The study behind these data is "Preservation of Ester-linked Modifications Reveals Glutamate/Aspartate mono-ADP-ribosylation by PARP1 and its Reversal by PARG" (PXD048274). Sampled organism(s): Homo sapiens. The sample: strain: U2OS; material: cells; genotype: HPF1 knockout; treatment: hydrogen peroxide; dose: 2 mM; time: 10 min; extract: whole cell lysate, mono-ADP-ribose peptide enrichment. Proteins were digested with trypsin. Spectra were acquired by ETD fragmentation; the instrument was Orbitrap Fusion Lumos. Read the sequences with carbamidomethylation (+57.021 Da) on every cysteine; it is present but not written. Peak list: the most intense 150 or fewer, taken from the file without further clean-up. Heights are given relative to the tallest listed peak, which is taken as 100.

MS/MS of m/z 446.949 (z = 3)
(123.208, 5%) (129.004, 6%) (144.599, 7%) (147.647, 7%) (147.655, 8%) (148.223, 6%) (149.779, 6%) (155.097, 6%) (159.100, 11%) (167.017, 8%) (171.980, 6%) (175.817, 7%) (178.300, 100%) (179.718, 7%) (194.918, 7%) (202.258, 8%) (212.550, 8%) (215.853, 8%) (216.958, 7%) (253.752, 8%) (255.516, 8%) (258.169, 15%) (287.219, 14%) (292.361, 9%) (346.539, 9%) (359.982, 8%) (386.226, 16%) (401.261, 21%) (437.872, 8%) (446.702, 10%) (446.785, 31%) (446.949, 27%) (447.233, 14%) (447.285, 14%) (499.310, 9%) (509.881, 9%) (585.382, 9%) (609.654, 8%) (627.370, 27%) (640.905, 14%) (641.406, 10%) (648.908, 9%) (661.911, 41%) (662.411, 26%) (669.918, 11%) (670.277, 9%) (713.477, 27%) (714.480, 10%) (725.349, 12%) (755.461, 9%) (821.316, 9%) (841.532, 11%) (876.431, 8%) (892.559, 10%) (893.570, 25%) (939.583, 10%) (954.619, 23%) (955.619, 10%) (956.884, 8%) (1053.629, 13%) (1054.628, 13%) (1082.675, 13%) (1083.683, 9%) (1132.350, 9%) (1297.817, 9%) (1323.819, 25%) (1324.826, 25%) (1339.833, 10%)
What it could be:
1. RINALKQLQVR - 0.99
Monoisotopic mass: 1337.8256 Da | Bonds covered: 8 of 10 | Protein match: Nucleosome assembly protein 1-like 4 (NAP1L4, Q99733) | Position in protein: 66-76 | Protein's organism: Homo sapiens | Measured neutral mass: 1337.825 Da
Marked peaks:
159.100  z(1)
258.169  z(2)
386.226  z(3)
499.310  z(4)
627.370  z(5)
755.461  z(6)
939.583  z(8)
1053.629  z(9)
287.219  c(2)
401.261  c(3)
585.382  c(5)
713.477  c(6)
841.532  c(7)
954.619  c(8)
1082.675  c(9)
1054.628  z(9)+H
446.949  parent^3
669.918  parent^2
447.285  parent^3 iso1
714.480  c(6) iso1
955.619  c(8) iso1
1083.683  c(9) iso1